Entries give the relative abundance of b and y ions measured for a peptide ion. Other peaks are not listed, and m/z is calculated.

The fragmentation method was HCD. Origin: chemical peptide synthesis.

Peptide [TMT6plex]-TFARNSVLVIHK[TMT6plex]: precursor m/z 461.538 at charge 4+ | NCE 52
257.171	24	y(2)++
331.218	46	b(1)
353.216	20	b(4)++
376.276	100	y(1)
410.237	19	b(5)++
453.753	46	b(6)++
478.286	40	b(2)
503.288	18	b(7)++
513.335	28	y(2)
549.323	17	b(3)
559.830	8	b(8)++
626.419	2	y(3)
906.500	5	b(6)
1005.568	4	b(7)

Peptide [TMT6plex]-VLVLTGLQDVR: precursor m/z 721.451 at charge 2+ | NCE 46
175.119	47	y(1)
274.187	100	y(2)
329.239	49	b(1)
389.214	2	y(3)
442.323	45	b(2)
517.273	1	y(4)
541.391	31	b(3)
654.475	10	b(4)
687.378	2	y(6)
755.523	3	b(5)
788.426	2	y(7)
812.544	5	b(6)
901.510	2	y(8)
1000.579	2	y(9)
1113.663	2	y(10)

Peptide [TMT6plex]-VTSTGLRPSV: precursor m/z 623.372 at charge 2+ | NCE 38
205.118	7	y(2)
302.171	57	y(3)
329.239	47	b(1)
430.286	14	b(2)
458.272	4	y(4)
472.790	100	b(7)++
517.318	10	b(3)
521.316	4	b(8)++
564.832	12	b(9)++
571.356	1	y(5)
618.366	12	b(4)
628.378	5	y(6)
675.387	27	b(5)
729.425	5	y(7)
788.472	16	b(6)
816.457	9	y(8)
917.505	31	y(9)
944.573	1	b(7)

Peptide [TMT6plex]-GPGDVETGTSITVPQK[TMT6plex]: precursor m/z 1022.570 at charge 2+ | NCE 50
287.192	32	b(1)
376.276	28	y(1)
384.244	3	b(2)
441.266	8	b(3)
504.334	8	y(2)
556.293	100	b(4)
601.387	17	y(3)
655.361	13	b(5)
784.404	14	b(6)
885.452	3	b(7)
942.473	3	b(8)
1043.521	2	b(9)
1130.553	2	b(10)

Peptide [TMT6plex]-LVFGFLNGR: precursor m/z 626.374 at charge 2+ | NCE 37
175.119	36	y(1)
232.140	13	y(2)
343.254	100	b(1)
346.183	9	y(3)
442.323	62	b(2)
459.267	8	y(4)
589.391	25	b(3)
606.336	7	y(5)
646.413	65	b(4)
663.357	34	y(6)
793.481	84	b(5)
810.426	79	y(7)
906.565	29	b(6)
909.494	92	y(8)
1020.608	14	b(7)

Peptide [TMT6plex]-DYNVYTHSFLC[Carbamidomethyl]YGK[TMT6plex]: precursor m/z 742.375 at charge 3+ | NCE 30
345.197	10	b(1)
376.276	17	y(1)
378.699	4	y(4)++
433.297	63	y(2)
435.241	1	y(5)++
508.260	3	b(2)
561.775	40	b(7)++
596.361	48	y(3)
605.291	95	b(8)++
620.821	17	y(8)++
622.303	20	b(3)
671.345	8	y(9)++
678.825	33	b(9)++
721.372	52	b(4)
735.367	44	b(10)++
752.876	2	y(10)++
756.391	100	y(4)
815.382	14	b(11)++
869.475	48	y(5)
884.435	30	b(5)
896.914	4	b(12)++
925.424	2	b(13)++
985.483	42	b(6)
1016.544	32	y(6)
1103.576	31	y(7)
1122.542	3	b(7)
1240.635	5	y(8)
1341.682	2	y(9)